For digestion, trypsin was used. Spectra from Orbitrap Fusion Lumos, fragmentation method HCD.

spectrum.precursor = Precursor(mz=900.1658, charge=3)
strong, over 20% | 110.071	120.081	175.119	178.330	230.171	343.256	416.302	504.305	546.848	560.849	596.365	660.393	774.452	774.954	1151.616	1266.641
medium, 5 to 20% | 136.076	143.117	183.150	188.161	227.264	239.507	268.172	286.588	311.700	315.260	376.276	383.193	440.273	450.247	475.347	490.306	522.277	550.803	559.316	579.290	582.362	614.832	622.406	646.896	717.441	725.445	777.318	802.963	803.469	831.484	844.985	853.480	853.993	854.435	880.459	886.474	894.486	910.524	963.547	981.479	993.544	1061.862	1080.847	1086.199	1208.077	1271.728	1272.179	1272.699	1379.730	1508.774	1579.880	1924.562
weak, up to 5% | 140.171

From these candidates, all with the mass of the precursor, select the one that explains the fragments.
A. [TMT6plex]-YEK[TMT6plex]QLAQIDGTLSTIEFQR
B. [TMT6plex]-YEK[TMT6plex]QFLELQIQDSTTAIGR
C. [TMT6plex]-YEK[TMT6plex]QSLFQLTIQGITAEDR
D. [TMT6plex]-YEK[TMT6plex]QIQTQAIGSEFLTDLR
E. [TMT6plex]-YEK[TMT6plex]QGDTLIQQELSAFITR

Select A ([TMT6plex]-YEK[TMT6plex]QLAQIDGTLSTIEFQR).

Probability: 0.99
Peak labels: intact tag = 230.171; b(7)(2+) = 660.393; y(1) = 175.119; b(6)(2+) = 596.365; b(5)(2+) = 560.849; y(10) = 1151.616; b(9)(2+)+i = 774.954; b(9)(2+) = 774.452; y(11) = 1266.641; b(4)(2+) = 504.305; Imm-F = 120.081; y(3) = 450.247; p-17(3+) = 894.486; b(10)(2+)+i = 803.469; b(11)(2+) = 853.480; y(7) = 880.459; b(2) = 522.277; y(8) = 993.544; Imm-Y = 136.076; y(4) = 579.290; y(12) = 1379.730; b(10)(2+) = 802.963; b(3)(2+) = 440.273